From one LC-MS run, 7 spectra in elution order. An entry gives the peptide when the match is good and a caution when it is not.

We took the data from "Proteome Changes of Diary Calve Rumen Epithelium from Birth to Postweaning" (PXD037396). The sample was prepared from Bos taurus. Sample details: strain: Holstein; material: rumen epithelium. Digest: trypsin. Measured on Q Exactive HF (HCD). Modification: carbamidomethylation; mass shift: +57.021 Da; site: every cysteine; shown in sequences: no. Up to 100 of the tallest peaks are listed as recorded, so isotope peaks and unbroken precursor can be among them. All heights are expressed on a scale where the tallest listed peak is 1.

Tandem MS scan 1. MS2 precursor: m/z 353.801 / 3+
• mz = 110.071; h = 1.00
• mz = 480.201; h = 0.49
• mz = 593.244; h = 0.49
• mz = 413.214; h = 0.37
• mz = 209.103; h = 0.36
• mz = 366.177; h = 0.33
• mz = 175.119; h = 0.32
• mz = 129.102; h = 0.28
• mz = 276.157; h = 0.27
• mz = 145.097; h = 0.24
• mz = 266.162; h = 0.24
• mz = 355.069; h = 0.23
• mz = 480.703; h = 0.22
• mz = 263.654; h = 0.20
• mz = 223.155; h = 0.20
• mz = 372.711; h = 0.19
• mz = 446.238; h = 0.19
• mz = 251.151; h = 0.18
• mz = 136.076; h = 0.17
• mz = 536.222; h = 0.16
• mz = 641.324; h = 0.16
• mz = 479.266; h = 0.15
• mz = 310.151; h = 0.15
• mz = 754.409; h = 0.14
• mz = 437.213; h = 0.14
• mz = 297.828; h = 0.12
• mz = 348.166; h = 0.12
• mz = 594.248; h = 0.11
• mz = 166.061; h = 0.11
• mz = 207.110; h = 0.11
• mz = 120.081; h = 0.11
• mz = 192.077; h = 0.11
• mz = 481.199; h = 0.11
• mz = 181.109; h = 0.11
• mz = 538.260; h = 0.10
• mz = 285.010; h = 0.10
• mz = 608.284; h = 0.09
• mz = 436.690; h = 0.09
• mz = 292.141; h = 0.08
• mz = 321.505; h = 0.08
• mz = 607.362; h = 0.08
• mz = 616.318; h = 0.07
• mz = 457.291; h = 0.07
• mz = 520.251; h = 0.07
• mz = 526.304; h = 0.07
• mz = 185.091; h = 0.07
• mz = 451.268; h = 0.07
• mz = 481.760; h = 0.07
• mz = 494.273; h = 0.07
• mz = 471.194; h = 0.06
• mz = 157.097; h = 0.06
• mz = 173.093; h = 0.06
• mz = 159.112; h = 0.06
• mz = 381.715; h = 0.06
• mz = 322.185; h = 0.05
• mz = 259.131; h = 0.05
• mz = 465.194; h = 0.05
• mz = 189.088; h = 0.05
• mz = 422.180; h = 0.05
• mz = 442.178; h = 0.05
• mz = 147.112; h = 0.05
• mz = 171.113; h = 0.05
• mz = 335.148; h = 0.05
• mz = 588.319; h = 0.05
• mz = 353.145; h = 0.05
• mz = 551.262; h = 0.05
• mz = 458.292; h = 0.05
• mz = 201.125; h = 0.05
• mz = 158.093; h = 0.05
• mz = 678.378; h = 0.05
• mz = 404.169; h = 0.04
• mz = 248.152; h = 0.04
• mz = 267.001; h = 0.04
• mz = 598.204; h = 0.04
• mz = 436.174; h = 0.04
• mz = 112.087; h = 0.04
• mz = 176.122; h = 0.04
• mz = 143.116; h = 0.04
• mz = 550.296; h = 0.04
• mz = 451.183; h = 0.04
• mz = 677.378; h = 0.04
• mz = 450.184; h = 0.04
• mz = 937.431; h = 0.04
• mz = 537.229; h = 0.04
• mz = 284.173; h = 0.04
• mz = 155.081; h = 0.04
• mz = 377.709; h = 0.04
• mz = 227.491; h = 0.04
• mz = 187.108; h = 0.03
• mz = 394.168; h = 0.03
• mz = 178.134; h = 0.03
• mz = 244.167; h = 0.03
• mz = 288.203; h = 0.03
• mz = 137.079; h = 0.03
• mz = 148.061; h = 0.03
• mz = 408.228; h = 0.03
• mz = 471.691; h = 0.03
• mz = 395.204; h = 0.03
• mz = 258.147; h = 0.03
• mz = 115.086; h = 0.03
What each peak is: -
Match: unidentified

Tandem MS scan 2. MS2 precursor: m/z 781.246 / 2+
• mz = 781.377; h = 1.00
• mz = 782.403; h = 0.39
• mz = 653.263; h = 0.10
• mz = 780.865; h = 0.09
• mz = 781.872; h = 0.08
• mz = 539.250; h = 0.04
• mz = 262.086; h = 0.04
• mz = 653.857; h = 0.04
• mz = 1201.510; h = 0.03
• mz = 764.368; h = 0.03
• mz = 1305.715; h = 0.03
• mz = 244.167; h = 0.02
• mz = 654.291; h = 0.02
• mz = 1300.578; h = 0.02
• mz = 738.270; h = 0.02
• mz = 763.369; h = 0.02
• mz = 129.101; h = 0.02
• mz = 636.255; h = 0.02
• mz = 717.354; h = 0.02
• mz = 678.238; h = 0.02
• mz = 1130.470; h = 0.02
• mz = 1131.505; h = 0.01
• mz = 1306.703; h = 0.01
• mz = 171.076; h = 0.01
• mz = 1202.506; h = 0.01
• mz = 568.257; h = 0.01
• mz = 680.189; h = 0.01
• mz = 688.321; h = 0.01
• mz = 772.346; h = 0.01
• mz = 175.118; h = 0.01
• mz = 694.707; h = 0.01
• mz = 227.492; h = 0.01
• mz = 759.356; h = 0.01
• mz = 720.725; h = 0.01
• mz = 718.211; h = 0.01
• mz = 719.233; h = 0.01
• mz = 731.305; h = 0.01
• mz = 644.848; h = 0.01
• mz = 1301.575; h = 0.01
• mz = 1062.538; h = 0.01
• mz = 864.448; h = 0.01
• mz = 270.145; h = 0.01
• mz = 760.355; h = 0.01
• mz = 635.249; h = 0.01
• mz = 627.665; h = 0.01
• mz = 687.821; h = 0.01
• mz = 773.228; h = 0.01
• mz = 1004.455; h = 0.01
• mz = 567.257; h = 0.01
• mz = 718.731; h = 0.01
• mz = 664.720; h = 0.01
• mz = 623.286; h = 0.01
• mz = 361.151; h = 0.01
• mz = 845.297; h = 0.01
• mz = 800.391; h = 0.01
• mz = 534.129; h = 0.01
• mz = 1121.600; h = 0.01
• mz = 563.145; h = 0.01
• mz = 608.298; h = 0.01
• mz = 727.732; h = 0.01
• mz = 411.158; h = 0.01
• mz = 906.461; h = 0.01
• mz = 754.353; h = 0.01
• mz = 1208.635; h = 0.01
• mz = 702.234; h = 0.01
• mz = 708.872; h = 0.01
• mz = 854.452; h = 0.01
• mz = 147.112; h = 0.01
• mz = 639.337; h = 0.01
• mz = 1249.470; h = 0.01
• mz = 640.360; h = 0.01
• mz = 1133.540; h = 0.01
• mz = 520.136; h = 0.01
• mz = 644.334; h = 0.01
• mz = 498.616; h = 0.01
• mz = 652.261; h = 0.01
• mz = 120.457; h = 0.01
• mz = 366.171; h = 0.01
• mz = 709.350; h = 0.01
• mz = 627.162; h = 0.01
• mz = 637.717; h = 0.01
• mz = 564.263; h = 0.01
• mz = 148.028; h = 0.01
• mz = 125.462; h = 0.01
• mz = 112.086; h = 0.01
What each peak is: -
Match: not identified

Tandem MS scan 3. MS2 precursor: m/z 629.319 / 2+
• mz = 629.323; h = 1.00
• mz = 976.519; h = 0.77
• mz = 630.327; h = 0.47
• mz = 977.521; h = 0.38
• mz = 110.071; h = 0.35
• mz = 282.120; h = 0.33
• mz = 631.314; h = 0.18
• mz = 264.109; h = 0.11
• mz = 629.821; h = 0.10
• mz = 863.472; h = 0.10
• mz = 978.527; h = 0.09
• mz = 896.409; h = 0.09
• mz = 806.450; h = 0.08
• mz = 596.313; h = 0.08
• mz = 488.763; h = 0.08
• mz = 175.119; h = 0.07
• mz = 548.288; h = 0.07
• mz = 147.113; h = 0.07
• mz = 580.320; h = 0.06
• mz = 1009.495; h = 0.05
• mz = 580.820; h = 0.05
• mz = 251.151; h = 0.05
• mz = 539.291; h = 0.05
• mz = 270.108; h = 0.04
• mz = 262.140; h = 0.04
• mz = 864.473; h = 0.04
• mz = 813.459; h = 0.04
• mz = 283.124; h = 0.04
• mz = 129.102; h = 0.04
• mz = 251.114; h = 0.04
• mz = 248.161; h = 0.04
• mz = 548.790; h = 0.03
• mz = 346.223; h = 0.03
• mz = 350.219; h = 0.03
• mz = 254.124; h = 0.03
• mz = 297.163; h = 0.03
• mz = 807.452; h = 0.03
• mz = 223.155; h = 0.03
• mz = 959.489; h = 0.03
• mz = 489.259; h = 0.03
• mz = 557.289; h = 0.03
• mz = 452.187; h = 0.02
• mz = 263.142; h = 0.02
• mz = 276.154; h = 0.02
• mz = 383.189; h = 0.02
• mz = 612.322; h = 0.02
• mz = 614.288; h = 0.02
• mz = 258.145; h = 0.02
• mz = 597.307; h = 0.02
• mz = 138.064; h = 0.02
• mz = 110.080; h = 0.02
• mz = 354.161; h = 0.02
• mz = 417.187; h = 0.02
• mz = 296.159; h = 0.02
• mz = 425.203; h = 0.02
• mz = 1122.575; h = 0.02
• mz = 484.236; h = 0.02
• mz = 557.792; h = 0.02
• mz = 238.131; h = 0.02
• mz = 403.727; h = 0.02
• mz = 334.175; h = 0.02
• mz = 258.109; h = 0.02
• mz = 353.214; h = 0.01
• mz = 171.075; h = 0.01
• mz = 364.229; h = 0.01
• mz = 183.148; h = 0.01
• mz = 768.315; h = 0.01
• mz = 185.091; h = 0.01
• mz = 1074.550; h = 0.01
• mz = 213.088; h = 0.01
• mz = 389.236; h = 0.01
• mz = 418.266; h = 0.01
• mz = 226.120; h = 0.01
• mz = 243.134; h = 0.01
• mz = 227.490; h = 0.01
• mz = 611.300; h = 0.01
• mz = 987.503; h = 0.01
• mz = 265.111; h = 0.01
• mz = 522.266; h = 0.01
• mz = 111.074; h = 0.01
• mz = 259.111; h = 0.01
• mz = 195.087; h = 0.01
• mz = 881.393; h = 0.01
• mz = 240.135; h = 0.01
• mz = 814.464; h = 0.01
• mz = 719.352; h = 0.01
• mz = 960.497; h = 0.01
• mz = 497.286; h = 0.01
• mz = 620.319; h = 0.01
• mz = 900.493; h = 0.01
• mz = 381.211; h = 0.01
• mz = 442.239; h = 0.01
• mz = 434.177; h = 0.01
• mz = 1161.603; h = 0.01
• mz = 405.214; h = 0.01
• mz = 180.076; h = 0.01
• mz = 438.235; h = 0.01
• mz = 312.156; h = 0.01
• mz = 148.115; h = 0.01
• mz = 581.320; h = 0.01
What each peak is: -
Match: unidentified

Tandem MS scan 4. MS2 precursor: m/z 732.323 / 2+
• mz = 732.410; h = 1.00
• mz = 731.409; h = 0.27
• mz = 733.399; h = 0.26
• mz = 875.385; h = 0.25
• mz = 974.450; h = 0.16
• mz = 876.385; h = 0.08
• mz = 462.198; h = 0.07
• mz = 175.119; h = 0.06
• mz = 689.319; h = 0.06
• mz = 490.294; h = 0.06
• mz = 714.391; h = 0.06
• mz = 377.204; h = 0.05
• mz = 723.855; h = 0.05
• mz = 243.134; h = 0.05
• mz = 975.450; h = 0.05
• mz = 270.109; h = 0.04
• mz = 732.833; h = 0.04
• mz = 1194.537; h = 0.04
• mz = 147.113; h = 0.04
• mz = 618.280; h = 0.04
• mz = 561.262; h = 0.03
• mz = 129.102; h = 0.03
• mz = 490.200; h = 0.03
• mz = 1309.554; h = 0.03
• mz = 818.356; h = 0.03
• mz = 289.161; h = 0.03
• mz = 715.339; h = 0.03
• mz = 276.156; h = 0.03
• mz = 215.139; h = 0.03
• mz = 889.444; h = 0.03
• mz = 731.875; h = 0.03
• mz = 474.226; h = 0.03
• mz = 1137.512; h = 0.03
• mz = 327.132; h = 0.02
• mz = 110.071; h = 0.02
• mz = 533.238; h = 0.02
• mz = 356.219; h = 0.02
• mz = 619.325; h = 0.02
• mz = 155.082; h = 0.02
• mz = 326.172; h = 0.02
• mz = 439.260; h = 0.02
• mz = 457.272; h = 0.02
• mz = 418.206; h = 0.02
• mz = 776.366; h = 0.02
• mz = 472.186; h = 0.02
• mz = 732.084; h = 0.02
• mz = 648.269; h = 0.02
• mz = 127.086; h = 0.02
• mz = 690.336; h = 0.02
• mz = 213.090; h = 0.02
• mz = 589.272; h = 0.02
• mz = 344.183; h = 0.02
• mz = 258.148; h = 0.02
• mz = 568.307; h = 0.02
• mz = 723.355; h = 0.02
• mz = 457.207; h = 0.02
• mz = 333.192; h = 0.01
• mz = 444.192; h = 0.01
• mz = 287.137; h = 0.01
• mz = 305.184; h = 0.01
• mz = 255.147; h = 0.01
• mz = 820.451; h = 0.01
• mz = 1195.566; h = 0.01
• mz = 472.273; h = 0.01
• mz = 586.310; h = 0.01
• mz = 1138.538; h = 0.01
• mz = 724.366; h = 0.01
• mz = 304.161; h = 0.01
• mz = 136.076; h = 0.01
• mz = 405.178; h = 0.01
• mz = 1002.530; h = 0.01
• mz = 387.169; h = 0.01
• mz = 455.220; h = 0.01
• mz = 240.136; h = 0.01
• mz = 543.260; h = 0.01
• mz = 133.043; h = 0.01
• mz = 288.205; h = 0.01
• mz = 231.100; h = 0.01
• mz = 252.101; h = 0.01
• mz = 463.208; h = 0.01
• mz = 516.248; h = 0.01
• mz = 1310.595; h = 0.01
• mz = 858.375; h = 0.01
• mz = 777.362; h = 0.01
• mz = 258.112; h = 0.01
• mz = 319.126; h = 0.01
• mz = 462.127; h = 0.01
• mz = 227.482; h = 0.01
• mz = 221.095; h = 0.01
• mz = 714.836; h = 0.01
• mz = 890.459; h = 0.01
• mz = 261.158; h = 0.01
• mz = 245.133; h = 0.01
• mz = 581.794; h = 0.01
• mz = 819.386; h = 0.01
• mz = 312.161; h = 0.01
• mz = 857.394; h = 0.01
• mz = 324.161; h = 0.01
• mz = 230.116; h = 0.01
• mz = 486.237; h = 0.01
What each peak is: -
Match: unassigned

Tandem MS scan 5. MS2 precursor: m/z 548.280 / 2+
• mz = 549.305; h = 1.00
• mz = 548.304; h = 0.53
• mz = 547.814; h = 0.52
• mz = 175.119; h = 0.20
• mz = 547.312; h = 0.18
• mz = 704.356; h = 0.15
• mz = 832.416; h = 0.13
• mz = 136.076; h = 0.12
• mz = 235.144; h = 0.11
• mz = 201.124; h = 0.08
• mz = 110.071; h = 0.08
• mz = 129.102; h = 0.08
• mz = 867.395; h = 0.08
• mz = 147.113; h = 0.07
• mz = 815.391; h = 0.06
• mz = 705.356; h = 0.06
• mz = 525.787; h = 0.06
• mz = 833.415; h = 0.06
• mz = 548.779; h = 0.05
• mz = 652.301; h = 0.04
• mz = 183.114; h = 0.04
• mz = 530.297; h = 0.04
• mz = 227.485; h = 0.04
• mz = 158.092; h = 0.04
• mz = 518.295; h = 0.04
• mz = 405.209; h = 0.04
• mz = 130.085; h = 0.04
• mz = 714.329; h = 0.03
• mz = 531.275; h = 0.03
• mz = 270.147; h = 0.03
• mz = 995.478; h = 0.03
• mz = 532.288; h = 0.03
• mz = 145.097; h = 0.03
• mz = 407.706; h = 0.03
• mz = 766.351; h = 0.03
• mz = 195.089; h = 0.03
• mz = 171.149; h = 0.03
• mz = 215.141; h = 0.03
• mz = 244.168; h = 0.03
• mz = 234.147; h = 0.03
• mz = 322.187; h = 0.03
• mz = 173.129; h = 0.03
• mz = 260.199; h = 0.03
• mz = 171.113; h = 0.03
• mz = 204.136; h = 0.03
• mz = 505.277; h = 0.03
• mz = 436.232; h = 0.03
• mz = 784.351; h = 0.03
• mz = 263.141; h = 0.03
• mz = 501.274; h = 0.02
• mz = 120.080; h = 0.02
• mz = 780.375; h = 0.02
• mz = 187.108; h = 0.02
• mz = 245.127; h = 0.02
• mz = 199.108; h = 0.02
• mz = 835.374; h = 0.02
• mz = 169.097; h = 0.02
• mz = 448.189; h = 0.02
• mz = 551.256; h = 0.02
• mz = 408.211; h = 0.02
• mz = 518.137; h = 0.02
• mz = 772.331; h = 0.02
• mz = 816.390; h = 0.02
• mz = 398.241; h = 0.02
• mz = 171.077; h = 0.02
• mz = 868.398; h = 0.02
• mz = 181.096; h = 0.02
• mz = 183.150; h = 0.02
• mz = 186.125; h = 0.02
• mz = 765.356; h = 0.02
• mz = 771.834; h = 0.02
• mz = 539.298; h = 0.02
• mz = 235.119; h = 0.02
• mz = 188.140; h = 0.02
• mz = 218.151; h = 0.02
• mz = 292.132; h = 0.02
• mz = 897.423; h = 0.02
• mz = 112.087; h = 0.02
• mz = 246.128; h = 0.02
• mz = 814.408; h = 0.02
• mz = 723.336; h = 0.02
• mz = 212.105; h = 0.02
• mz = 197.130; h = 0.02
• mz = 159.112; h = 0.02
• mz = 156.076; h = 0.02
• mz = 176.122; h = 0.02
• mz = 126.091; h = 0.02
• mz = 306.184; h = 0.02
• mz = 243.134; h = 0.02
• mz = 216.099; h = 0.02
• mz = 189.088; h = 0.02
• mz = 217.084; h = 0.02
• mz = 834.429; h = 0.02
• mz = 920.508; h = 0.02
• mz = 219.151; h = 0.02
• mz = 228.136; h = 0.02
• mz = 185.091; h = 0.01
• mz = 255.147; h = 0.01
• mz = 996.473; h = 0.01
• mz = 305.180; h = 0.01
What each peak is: -
Match: not identified

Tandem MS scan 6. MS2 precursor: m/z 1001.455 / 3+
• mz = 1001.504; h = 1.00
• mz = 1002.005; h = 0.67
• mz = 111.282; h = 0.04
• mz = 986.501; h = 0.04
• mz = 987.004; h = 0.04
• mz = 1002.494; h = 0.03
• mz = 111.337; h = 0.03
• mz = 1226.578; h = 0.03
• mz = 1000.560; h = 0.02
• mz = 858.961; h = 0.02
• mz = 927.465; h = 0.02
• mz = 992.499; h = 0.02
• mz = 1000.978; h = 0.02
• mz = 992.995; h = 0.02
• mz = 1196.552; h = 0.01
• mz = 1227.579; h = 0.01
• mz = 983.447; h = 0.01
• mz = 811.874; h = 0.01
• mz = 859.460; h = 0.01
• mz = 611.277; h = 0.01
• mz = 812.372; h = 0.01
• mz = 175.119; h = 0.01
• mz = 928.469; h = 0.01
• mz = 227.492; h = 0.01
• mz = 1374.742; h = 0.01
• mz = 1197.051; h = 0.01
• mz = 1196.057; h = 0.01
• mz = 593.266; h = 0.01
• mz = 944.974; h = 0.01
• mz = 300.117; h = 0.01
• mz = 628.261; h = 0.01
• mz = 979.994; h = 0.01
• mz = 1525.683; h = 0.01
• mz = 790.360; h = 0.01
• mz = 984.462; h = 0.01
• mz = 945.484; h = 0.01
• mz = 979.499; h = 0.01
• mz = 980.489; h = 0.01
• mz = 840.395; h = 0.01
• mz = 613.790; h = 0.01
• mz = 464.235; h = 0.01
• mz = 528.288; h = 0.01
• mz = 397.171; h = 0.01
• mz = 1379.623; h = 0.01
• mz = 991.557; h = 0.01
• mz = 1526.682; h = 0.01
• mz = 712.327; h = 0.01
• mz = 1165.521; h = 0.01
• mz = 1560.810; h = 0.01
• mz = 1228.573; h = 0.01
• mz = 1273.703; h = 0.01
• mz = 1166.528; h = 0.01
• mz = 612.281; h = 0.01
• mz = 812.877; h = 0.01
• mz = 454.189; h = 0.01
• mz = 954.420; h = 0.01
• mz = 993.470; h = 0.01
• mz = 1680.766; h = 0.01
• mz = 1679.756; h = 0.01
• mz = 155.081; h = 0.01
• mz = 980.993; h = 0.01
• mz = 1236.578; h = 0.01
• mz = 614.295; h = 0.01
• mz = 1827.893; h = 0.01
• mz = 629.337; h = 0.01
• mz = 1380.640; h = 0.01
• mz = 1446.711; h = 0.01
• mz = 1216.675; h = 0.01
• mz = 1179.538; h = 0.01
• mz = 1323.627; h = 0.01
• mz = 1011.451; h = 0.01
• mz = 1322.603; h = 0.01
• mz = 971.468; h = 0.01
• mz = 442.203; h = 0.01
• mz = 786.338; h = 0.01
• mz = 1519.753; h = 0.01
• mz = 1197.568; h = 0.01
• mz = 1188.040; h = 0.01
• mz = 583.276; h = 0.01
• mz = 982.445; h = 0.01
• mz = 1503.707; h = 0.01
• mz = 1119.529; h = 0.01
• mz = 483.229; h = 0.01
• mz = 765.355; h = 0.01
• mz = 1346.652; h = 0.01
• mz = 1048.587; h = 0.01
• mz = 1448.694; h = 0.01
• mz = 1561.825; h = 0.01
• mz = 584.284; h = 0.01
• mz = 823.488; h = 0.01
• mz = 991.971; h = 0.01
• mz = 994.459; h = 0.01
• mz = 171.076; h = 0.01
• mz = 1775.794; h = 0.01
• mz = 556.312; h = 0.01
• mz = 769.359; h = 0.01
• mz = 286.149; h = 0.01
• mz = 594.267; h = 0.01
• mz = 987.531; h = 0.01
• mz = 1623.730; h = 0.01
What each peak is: -
Match: unassigned

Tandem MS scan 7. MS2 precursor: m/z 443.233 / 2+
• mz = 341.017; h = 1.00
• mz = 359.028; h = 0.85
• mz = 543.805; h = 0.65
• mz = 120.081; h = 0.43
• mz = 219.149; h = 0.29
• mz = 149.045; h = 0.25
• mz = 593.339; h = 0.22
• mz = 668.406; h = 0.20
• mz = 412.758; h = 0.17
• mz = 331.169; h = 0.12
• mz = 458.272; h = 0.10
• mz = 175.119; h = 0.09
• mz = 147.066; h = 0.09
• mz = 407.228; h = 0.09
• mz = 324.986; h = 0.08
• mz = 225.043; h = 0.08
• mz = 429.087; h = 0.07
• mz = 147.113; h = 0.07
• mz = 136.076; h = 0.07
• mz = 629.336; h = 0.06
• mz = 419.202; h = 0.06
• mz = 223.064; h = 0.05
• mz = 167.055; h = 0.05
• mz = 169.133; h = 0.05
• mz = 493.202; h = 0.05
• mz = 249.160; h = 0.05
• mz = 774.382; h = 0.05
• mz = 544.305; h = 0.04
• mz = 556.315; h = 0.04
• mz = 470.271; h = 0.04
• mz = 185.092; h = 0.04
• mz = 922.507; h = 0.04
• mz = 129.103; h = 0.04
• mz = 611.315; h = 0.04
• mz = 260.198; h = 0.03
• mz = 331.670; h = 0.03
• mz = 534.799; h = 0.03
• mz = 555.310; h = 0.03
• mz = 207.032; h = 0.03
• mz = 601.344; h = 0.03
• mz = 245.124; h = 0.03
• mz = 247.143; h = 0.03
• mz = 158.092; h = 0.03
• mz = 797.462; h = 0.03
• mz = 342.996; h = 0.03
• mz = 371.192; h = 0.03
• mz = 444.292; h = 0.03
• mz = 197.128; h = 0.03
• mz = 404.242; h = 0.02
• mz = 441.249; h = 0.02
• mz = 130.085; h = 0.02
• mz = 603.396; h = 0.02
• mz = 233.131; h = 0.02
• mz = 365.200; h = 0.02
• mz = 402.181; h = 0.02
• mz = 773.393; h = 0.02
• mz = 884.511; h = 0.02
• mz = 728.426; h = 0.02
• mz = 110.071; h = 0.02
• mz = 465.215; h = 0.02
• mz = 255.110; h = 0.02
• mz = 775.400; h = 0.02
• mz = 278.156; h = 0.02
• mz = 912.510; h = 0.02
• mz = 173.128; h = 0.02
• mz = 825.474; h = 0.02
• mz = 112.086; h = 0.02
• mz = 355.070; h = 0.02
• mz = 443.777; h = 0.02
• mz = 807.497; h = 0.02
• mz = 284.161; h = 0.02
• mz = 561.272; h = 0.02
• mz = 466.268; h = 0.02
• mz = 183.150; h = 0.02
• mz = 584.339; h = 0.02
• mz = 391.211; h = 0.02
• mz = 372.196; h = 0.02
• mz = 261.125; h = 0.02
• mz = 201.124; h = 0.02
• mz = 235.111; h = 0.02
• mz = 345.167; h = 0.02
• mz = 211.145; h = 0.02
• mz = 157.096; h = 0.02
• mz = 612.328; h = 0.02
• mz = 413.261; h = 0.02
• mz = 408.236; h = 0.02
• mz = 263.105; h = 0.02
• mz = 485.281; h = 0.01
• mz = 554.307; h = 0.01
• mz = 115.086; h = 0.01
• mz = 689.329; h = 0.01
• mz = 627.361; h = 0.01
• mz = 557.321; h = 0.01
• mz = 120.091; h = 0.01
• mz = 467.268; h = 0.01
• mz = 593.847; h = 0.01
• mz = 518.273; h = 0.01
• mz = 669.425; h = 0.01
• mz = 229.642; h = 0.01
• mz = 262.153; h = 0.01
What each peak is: -
Match: unidentified